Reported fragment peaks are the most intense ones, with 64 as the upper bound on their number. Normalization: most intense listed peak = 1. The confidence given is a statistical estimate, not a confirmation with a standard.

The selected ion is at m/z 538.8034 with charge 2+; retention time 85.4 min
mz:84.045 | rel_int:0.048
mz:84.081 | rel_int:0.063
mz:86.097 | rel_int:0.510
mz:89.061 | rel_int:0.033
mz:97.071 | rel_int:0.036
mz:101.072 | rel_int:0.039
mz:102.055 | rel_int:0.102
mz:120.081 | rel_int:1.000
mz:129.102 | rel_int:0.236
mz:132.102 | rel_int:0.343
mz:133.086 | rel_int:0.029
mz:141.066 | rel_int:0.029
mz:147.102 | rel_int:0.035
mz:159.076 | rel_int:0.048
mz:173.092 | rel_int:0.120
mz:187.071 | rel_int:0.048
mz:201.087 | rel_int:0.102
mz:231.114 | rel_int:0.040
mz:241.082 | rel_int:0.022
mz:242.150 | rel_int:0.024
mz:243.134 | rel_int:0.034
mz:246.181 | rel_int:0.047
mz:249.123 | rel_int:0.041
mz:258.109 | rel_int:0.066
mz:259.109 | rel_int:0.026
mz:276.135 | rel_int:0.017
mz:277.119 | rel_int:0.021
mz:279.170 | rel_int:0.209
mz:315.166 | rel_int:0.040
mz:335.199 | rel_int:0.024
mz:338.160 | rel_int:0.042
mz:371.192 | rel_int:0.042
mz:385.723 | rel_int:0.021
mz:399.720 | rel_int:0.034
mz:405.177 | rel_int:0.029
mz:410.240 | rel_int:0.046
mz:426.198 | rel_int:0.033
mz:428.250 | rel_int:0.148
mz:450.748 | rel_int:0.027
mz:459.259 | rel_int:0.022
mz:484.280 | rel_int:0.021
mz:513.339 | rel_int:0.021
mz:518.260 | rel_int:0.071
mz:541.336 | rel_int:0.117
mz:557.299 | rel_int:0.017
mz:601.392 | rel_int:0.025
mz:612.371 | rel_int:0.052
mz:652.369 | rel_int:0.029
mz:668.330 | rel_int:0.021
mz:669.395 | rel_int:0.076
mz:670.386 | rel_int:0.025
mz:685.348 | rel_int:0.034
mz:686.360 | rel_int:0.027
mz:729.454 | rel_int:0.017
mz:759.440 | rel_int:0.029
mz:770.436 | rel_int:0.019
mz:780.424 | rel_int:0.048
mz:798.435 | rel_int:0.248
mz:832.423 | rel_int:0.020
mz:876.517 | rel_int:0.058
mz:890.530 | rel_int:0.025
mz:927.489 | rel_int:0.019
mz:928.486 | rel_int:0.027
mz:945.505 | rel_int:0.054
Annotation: y1 = 132.10, y2 = 279.17, y7 = 890.53, b2 = 187.07, b3 = 315.17, b4 = 428.25, b5 = 541.34, b6 = 669.40, b6^2+ = 335.20, b7 = 798.44, b7^2+ = 399.72, b8 = 945.51, y4-H2O = 518.26, b4-H2O = 410.24, b6-NH3 = 652.37, b7-H2O = 780.42, b8-H2O = 927.49, a2 = 159.08, a5 = 513.34, a7 = 770.44, int. IQ = 242.15, int. EF-CO = 249.12, int. QE = 258.11, int. EF-H2O = 259.11, int. EF = 277.12, int. IQE = 371.19, int. QEF = 405.18, immonium E-H2O = 84.05, immonium K-NH3 = 84.08, immonium L/I = 86.10, immonium Q = 101.07, immonium E = 102.06, immonium F = 120.08
Candidates, best first: {"GEKIIQEFL": "very high"}
Modified residues: none; Chemical formula: C50H81N11O15; Precursor mass error: +0.8 ppm; Share of listed intensity explained: 74%; Cleavages seen: 7 of 8; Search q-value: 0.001; Precursor neutral mass: 1075.592 Da

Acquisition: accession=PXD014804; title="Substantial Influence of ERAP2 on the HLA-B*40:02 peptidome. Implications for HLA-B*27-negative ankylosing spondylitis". Origin (species): Homo sapiens. The sample: strain: HMy2.C1R transfected with HLA-B*40:02; material: B lymphoblastoid cells; extract: HLA class I-bound peptides (W6/32 immunoaffinity, acid elution). The samples were not digested with a protease. Tandem mass spectra were obtained on Q Exactive by means of HCD fragmentation.